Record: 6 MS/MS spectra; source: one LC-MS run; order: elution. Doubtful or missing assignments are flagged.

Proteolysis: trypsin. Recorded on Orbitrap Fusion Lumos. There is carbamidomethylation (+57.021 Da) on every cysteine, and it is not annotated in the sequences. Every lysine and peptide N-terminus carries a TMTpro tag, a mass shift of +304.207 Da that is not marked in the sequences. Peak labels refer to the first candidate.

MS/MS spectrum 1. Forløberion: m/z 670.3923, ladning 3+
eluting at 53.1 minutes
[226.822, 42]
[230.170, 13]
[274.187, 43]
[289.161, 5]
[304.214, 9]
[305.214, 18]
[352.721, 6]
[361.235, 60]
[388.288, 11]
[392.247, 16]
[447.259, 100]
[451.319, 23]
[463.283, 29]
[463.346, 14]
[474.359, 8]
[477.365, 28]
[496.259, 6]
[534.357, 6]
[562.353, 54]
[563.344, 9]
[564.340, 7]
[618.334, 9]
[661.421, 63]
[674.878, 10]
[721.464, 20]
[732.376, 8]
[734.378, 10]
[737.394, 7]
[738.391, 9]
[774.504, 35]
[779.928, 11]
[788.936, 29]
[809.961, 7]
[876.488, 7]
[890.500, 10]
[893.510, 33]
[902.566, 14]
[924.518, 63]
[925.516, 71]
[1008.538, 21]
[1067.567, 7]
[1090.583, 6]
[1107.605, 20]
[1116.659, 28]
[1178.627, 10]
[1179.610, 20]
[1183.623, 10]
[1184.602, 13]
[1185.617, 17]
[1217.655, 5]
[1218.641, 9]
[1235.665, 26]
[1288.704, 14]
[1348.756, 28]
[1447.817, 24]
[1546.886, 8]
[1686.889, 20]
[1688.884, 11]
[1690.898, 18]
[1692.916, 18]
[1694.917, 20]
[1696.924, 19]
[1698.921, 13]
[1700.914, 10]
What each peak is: 304.21 y2(2+), 305.21 cleaved tag, 352.72 y3-NH3(2+), 361.24 y3(2+), 392.25 b1, 451.32 y1, 463.28 b2, 534.36 a3, 562.35 b3, 661.42 b4, 721.46 y3, 774.50 b5, 902.57 b6, 1116.66 b8, 1217.66 y8-NH3
Proposed peptide: SAVVIQVDGNNRK at M+1
How sure: 90%
Observed mass: 2008.155 Da (M+1 peak)

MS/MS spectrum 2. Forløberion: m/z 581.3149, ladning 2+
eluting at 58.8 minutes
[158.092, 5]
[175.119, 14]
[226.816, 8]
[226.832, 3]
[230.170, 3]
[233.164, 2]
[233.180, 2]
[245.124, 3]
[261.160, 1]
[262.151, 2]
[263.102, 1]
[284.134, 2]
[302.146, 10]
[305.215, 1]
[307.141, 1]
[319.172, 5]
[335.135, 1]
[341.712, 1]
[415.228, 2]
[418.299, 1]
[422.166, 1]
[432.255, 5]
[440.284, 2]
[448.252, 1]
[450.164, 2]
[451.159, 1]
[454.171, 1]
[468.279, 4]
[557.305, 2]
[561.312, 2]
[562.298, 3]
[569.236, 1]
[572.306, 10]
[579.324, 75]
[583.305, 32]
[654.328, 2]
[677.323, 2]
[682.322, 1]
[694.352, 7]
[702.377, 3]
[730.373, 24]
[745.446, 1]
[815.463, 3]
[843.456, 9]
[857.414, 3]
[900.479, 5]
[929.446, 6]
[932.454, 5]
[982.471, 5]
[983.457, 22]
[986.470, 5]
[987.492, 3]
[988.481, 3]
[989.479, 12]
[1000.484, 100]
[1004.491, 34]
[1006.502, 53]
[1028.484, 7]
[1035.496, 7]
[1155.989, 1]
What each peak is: 158.09 y1-NH3, 175.12 y1, 233.16 internal FI-CO, 245.12 y2-NH3, 261.16 internal FI, 262.15 y2, 263.10 internal DF, 302.15 y3-NH3, 305.22 cleaved tag, 319.17 y3, 415.23 y4-NH3, 432.26 y4, 440.28 a1, 468.28 b1, 561.31 y5-H2O, 562.30 y5-NH3, 572.31 precursor-H2O(2+), 579.32 y5, 583.31 b2, 677.32 y6-NH3, 694.35 y6, 702.38 a3, 730.37 b3, 815.46 a4, 843.46 b4, 900.48 b5
Proposed peptide: YDFIGSR
How sure: 99%
Observed mass: 1160.615 Da

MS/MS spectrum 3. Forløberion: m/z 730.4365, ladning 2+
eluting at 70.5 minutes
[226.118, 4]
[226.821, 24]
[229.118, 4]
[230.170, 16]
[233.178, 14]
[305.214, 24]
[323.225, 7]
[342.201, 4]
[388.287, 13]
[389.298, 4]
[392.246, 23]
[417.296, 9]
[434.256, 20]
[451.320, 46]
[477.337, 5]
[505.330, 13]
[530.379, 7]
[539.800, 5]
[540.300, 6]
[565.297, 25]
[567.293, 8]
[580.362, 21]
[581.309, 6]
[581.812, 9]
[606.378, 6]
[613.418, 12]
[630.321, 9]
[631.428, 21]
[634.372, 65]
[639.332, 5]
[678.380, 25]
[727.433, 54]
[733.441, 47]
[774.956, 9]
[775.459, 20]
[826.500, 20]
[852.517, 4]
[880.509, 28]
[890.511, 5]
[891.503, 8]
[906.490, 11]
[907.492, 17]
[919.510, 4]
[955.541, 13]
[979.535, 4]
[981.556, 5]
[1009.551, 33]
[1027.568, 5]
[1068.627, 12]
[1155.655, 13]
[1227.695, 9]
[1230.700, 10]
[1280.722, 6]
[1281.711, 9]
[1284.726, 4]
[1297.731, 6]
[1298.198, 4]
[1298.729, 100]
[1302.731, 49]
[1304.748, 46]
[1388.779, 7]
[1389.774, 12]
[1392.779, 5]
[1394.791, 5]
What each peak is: 305.21 cleaved tag, 342.20 internal LEV, 392.25 b1, 451.32 y1, 477.34 a2, 505.33 b2, 580.36 y2, 606.38 a3, 634.37 b3, 727.43 y3, 733.44 b4, 826.50 y4, 852.52 a5, 880.51 b5, 955.54 y5, 981.56 a6, 1009.55 b6, 1068.63 y6
Proposed peptide: SLEVFEK
How sure: 99%
Observed mass: 1458.858 Da

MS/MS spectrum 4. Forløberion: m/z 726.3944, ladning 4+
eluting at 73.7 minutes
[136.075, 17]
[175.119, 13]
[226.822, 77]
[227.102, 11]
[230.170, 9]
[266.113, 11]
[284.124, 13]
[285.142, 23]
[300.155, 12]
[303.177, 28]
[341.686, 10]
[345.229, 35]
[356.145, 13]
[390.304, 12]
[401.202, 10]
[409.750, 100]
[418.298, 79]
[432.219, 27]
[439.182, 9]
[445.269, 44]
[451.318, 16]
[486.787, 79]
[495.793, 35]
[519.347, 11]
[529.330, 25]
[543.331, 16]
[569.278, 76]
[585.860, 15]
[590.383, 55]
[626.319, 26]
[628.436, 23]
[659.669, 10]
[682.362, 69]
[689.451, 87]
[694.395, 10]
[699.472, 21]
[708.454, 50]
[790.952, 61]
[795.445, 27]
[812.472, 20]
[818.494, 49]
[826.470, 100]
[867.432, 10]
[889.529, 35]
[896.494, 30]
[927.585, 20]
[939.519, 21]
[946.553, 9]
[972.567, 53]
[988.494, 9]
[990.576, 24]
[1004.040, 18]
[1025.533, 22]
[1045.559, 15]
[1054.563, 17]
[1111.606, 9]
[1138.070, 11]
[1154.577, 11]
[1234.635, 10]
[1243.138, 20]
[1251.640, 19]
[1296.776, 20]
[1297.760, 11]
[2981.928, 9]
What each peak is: 175.12 y1, 227.10 internal PE, 285.14 y4(2+), 300.16 internal ALD, 303.18 y2, 341.69 y5(2+), 356.15 internal PEE, 390.30 a1, 418.30 b1, 432.22 y3, 569.28 y4, 585.86 b8(2+), 626.32 y10(2+), 628.44 b3, 682.36 y5, 699.47 b4, 790.95 b12(2+), 795.45 y6, 826.47 b13(2+), 896.49 y7, 927.59 b6, 939.52 b15(2+), 988.49 y17(2+), 1004.04 b16(2+), 1025.53 y8, 1045.56 b17-H2O(2+), 1054.56 b17(2+), 1138.07 y20(2+), 1154.58 y9, 1234.64 y22-NH3(2+), 1243.14 y22(2+), 1251.64 y10
Proposed peptide: LPLALDSRPPSEAPEETLLHEQR
How sure: 99%
Observed mass: 2901.548 Da

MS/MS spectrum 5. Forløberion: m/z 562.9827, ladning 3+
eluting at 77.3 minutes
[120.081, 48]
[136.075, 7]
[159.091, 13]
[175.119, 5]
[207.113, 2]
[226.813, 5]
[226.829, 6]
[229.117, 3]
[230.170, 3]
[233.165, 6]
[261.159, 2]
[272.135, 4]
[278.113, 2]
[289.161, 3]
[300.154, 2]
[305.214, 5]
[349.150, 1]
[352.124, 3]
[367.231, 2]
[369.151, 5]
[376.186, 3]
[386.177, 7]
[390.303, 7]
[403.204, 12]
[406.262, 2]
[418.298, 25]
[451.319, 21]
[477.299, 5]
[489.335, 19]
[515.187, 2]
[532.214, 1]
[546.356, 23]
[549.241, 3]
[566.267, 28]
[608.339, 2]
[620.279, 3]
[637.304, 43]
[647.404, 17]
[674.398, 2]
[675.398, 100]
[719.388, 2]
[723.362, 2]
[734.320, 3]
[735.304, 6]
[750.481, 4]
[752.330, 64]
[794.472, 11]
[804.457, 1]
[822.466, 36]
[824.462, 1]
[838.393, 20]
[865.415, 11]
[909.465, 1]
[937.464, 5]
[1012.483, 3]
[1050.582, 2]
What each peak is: 159.09 Imm-W, 305.21 cleaved tag, 367.23 y3-NH3(2+), 406.26 b1, 451.32 y1, 477.30 b2, 608.34 b3, 723.36 b4, 750.48 y3, 838.39 b5, 909.47 a6, 937.46 b6
Proposed peptide: TAMDDVWLK
How sure: 90%
Observed mass: 1685.926 Da
Probable co-eluting peptide: LAGEFLDAYNNR, charge 3, m/z 562.96; its peaks: 175.12 y1, 289.16 y2, 403.20 y3, 489.34 b2, 546.36 b3, 566.27 y4, 637.30 y5, 675.40 b4, 752.33 y6, 822.47 b5, 865.42 y7, 1012.48 y8, 1050.58 b7

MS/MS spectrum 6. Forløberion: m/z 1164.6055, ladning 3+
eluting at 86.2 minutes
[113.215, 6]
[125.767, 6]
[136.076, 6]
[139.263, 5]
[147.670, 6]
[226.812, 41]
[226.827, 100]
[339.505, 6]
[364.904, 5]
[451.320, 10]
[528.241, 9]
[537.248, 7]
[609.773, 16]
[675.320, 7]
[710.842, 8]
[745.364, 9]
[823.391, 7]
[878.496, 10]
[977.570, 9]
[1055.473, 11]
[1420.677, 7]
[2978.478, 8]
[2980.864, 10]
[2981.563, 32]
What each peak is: 136.08 Imm-Y, 451.32 y1, 675.32 b4-NH3, 823.39 b5, 878.50 y5, 977.57 y6, 1055.47 b7-H2O, 1420.68 b10
Proposed peptide: SADNMYSYLALVQDDPTVQVVNNAQK
How sure: 60%
Observed mass: 3490.795 Da